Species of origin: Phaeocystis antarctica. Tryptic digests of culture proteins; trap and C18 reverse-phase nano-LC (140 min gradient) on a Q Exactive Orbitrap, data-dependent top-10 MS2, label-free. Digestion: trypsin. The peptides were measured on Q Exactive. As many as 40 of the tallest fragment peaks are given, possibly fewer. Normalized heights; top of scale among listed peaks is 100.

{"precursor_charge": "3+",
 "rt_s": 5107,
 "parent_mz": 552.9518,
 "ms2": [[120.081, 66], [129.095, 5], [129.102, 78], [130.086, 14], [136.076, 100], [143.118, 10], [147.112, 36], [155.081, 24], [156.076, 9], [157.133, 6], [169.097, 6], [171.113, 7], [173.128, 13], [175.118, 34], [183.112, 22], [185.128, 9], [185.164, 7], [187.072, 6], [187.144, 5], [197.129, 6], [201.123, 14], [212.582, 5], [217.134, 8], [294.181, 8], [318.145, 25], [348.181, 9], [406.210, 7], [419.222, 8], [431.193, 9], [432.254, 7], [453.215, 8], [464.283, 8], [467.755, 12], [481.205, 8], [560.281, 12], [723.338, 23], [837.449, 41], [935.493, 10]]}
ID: GGKPGYYPPFEGIFK (confidence 0.90)
Modified residues: none
Formula: C82H113N17O20
Monoisotopic mass: 1655.8348 Da
Error: -0.7 ppm
Intensity explained: 71%
Cleavages seen: 6 of 14
Source protein: Chlorophyll a-b binding protein, chloroplastic (PANT1444_LOCUS21452, A0A7S0I5U4)
Position in protein: 172-186
Organism: Phaeocystis antarctica
Measured neutral mass: 1655.834 Da
Residues the ladder does not order: G1-Y6, P9-E11, G12-I13
Labelled peaks:
m/z 136.08: imm. Y
m/z 129.10: y(1)-H2O+
m/z 120.08: imm. F
m/z 837.45: y(7)+
m/z 147.11: y(1)+
m/z 318.15: internal-PGY
m/z 155.08: internal-PG
m/z 723.34: b(7)+
m/z 130.09: y(1)-NH3+
m/z 467.76: y(8)++
m/z 560.28: b(6)+
m/z 143.12: internal-GI-CO
m/z 431.19: internal-PFEG
m/z 294.18: y(2)+
m/z 464.28: y(4)+
m/z 481.21: internal-PGYY
m/z 171.11: internal-GI
m/z 187.07: internal-EG